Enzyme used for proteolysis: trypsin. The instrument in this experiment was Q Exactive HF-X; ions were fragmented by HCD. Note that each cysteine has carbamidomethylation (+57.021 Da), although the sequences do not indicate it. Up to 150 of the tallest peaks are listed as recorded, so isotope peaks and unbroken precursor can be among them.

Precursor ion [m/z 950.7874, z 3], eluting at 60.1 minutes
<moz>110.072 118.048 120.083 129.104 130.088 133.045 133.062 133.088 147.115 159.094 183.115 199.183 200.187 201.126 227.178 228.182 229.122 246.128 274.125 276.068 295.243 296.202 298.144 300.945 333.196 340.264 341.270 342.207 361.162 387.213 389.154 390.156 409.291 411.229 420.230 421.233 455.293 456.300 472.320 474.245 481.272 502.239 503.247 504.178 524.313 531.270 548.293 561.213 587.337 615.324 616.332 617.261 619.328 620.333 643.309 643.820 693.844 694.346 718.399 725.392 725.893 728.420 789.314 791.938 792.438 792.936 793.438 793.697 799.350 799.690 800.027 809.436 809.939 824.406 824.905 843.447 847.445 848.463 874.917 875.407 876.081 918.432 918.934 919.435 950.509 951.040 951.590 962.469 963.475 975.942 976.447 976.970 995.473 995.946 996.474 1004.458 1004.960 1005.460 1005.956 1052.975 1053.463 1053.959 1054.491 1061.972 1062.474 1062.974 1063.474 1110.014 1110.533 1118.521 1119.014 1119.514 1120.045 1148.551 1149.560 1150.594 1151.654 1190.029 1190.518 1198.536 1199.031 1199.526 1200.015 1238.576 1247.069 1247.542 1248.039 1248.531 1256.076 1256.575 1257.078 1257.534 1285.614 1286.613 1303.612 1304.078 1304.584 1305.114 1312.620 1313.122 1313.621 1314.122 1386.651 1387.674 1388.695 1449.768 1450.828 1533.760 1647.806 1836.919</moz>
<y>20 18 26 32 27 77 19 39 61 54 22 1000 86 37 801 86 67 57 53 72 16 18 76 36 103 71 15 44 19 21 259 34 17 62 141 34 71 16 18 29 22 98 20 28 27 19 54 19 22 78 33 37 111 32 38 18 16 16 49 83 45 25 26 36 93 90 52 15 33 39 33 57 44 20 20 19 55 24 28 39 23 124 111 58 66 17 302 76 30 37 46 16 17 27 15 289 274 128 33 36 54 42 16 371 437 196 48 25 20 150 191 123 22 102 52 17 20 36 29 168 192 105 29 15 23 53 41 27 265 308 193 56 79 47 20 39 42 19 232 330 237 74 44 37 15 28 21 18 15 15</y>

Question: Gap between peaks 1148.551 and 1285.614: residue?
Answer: The interval measures 137.063 and matches histidine (H), residue mass 137.059.

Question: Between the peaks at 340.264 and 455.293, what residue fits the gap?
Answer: It works out to 115.029, which fits aspartate (D) (residue mass 115.027).

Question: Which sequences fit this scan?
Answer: LILDCLN(deam)GDSTNFTHWDEVAQSWK
Probability correct: 99%
Other possibilities: none

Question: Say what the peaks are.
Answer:
m/z 147.115: y1
m/z 333.196: y2
m/z 420.230: y3
m/z 548.293: y4
m/z 619.328: y5
m/z 718.399: y6
m/z 847.445: y7
m/z 962.469: y8
m/z 1148.551: y9
m/z 1285.614: y10
m/z 643.309: y10++
m/z 1386.651: y11
m/z 874.917: y14++
m/z 918.432: y15++
m/z 975.942: y16++
m/z 1004.458: y17++
m/z 1061.972: y18++
m/z 1118.521: y19++
m/z 1198.536: y20++
m/z 227.178: b2
m/z 340.264: b3
m/z 455.293: b4
m/z 615.324: b5
m/z 843.447: b7
m/z 129.104: y1-H2O
m/z 130.088: y1-NH3
m/z 995.946: y17-NH3++
m/z 1052.975: y18-H2O++
m/z 1053.463: y18-NH3++
m/z 1190.029: y20-NH3++
m/z 1247.542: y21-NH3++
m/z 1304.078: y22-NH3++
m/z 199.183: a2
m/z 201.126: int LD-CO
m/z 229.122: int LD
m/z 274.125: int CL
m/z 276.068: int DC
m/z 342.207: int ILD
m/z 389.154: int LDC
m/z 502.239: int ILDC
m/z 110.072: Imm-H
m/z 120.083: Imm-F
m/z 133.045: Imm-C(cam)
m/z 159.094: Imm-W
m/z 200.187: a2 isotope
m/z 228.182: b2 isotope
m/z 341.270: b3 isotope
m/z 390.156: int LDC isotope
m/z 421.233: y3 isotope
m/z 456.300: b4 isotope
m/z 503.247: int ILDC isotope
m/z 616.332: b5 isotope
m/z 620.333: y5 isotope
m/z 918.934: y15++ isotope
m/z 919.435: y15++ 2nd isotope
m/z 963.475: y8 isotope
m/z 976.447: y16++ isotope
m/z 1004.960: y17++ isotope
m/z 1005.460: y17++ 2nd isotope
m/z 1005.956: y17++ 3rd isotope
m/z 1053.959: y18-NH3++ isotope
m/z 1062.474: y18++ isotope
m/z 1062.974: y18++ 2nd isotope
m/z 1063.474: y18++ 3rd isotope
m/z 1119.014: y19++ isotope
m/z 1119.514: y19++ 2nd isotope
m/z 1149.560: y9 isotope
m/z 1199.031: y20++ isotope
m/z 1199.526: y20++ 2nd isotope
m/z 1248.039: y21-NH3++ isotope
m/z 1248.531: y21-NH3++ 2nd isotope
m/z 1286.613: y10 isotope
m/z 1304.584: y22-NH3++ isotope

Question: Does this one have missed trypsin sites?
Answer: Zero missed sites.

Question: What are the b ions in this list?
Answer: b2, b3, b4, b5 and b7.

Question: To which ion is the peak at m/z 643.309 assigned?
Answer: The ion y10++ gives the peak at m/z 643.309; it corresponds to the last 10 residues (HWDEVAQSWK), charge 2+.

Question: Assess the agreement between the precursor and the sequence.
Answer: The m/z calculates to 950.7728, so the error is +15.3 ppm.